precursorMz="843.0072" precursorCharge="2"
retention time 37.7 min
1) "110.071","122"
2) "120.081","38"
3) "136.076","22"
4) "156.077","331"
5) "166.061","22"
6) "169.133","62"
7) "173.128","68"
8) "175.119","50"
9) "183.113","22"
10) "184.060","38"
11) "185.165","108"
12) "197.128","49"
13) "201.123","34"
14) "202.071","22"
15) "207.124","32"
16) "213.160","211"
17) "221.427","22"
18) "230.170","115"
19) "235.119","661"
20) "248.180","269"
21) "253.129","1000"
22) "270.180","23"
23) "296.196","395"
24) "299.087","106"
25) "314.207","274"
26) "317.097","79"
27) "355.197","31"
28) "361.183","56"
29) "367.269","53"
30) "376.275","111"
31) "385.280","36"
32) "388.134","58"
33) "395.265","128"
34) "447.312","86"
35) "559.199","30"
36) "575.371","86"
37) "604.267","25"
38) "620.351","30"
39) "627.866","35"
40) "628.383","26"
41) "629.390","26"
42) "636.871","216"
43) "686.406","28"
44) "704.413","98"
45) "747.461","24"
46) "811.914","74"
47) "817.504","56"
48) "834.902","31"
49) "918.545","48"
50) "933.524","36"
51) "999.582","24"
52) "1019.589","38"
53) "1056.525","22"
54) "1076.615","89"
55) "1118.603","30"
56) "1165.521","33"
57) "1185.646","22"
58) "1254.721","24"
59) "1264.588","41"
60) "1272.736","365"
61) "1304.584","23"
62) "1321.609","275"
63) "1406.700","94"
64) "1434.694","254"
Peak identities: 376.275 -> y1, 447.312 -> y2, 575.371 -> y3, 704.413 -> y4, 817.504 -> y5, 918.545 -> y6, 1019.589 -> y7, 1076.615 -> y8, 1272.736 -> y10, 636.871 -> y10²⁺, 686.406 -> y11²⁺, 213.160 -> b2, 314.207 -> b3, 1254.721 -> y10-H2O, 627.866 -> y10-H2O²⁺, 296.196 -> b3-H2O, 395.265 -> b4-H2O, 185.165 -> a2, 355.197 -> int. PVGT, 230.170 -> cleaved tag
Candidate sequences: {"LVTVPVGTTLEQAK(tmt)": "99%"}
Elemental formula: C73[13C]4H134N17[15N]O23 | Explained intensity: 37% | Backbone bonds with an ion: 11 of 13 | From protein: Inosine-5'-monophosphate dehydrogenase (guaB, A0A6P1ZEJ9) | Residues whose order the peaks leave open: L1-V2, P5-V6

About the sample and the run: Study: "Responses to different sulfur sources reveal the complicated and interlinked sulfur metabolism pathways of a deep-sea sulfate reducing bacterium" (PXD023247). This sample is of Oceanidesulfovibrio marinus origin. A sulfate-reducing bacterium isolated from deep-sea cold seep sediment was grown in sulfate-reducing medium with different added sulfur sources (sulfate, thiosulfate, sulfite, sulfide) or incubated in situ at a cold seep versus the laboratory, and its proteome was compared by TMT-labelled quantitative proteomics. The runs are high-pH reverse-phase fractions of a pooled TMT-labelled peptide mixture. The sample: run type: fraction series; strain: CS1; material: cells. The protein sample was treated with trypsin for digestion. Spectra were recorded on Q Exactive Plus using HCD fragmentation.